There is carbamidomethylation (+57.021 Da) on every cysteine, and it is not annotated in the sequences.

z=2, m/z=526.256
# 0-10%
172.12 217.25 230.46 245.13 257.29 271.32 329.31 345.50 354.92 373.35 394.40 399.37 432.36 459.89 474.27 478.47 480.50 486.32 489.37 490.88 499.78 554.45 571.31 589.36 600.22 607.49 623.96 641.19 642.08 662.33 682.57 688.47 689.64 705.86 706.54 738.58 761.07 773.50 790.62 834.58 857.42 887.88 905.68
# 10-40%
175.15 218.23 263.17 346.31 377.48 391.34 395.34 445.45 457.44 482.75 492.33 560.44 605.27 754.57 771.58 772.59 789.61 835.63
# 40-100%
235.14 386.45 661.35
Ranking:
1. DFQTDVQAK (99%)
Modifications: none
Chemical formula: C45H70N12O17
Cleavages seen: 6 of 8
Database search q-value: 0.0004
Source protein: Testis expressed 54 (TEX54, A0A8W4FMD0)
Protein positions: 8-16
Species: Sus scrofa
What each peak is: 218.23 is y2; 235.14 is a2; 245.13 is b2-H2O; 263.17 is b2; 329.31 is y3-NH3; 346.31 is y3; 373.35 is b3-H2O; 386.45 is y7-H2O++; 391.34 is b3; 395.34 is y7++; 445.45 is y4; 459.89 is y8-H2O++; 474.27 is b4-H2O; 492.33 is b4; 560.44 is y5; 589.36 is b5-H2O; 607.49 is b5; 661.35 is y6; 662.33 is y6 isotope; 688.47 is b6-H2O; 689.64 is b6-H2O isotope; 706.54 is b6; 771.58 is y7-H2O; 789.61 is y7; 790.62 is y7 isotope; 834.58 is b7

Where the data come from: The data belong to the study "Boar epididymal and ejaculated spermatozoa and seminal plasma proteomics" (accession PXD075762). The sample was prepared from Sus scrofa domesticus. Conditions of this sample: strain: Pietrain; material: epididymal spermatozoa; health: mature fertile; fraction: gel band 16; extract: SDS extraction, SDS-PAGE in-gel tryptic digest. The digest was prepared with trypsin. Instrument and fragmentation method: LTQ Orbitrap Velos, CID. Fragment m/z values are accurate only to about 0.5.